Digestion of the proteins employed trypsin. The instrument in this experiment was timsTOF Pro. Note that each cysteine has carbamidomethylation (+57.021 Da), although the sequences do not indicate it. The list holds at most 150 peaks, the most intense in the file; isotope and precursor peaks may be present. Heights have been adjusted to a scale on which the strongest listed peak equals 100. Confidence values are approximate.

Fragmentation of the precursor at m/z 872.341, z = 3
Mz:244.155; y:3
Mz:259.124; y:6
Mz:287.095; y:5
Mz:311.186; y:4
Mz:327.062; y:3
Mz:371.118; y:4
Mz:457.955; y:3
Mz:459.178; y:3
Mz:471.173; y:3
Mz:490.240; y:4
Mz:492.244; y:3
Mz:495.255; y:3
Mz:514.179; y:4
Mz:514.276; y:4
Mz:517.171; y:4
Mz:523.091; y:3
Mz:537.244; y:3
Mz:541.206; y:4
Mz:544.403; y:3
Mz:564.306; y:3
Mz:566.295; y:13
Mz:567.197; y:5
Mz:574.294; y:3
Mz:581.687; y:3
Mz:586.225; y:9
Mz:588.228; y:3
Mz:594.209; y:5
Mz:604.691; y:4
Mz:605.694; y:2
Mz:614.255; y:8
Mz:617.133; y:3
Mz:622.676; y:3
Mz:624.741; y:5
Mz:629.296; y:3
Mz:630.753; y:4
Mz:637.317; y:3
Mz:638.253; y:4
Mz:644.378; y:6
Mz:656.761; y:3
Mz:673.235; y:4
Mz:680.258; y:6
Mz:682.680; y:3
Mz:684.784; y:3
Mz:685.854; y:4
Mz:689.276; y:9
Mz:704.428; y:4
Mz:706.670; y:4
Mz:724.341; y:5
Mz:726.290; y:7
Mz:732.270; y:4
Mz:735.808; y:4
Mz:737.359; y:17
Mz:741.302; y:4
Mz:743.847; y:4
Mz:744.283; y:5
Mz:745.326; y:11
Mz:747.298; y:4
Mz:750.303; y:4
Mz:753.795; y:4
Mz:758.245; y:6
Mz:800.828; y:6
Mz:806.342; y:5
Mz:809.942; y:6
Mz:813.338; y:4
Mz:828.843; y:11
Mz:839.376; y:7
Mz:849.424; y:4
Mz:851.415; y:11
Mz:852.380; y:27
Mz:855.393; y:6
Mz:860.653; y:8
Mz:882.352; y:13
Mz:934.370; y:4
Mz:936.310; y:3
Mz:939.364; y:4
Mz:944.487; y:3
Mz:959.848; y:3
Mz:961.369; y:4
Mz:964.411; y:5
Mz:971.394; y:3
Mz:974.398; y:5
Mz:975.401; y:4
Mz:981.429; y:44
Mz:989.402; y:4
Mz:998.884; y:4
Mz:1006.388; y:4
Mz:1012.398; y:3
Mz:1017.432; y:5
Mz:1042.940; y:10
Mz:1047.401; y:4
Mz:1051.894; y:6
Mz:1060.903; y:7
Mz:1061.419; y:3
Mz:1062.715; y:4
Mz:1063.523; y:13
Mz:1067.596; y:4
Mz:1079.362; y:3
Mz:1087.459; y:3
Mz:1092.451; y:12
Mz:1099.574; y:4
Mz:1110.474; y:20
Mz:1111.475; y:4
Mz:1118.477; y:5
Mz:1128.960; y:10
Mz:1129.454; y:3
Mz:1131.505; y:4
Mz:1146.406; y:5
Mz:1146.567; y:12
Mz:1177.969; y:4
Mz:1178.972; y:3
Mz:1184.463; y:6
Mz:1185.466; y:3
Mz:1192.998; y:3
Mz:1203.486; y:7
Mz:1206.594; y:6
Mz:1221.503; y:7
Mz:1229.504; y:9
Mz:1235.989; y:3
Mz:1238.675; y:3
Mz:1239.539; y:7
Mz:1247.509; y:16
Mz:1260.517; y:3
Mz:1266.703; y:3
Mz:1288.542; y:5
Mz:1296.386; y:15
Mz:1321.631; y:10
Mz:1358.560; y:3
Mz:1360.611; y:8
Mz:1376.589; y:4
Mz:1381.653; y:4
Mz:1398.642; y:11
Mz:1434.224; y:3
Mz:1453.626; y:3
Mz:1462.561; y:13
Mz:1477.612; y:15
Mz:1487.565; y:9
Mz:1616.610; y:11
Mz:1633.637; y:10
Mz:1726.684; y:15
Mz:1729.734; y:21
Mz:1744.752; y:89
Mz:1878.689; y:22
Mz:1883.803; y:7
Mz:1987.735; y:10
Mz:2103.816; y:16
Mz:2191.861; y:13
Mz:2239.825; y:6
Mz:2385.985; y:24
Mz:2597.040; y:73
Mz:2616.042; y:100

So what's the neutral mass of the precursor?
Neutral mass = 3 × (m/z − 1.00728) = 2614.001 Da.

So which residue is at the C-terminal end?
Lysine (K).

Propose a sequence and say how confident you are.
ETEGDAEKEEEEEEEDGNAAYNK (90%)

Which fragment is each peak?
y4 = 495.26, b5-H2O = 514.18, y5 = 566.30, b12-NH3++ = 680.26, y12++ = 684.78, b7 = 732.27, y7 = 737.36, b13-H2O++ = 744.28, y8 = 852.38, b15++ = 882.35, b17-NH3++ = 959.85, y9-NH3 = 964.41, b9-H2O = 971.39, y9 = 981.43, b9 = 989.40, b19-H2O++ = 1051.89, b19++ = 1060.90, y10-H2O = 1092.45, y10 = 1110.47, y10 iso1 = 1111.48, b21++ = 1177.97, y21-NH3++ = 1184.46, y21++ = 1193.00, y11-H2O = 1221.50, b11-H2O = 1229.50, b11 = 1247.51, b13-H2O = 1487.57, b14-H2O = 1616.61, b16 = 1878.69, y16 = 1883.80, b20 = 2191.86

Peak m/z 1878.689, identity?
What appears at m/z 1878.689 is b16, namely the first 16 residues (ETEGDAEKEEEEEEED), charge 1+.

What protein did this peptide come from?
Endoplasmin (AM587_10017650, A0A0W8C7F1), residues 496 to 518; it is shared, with other genes numbering 1.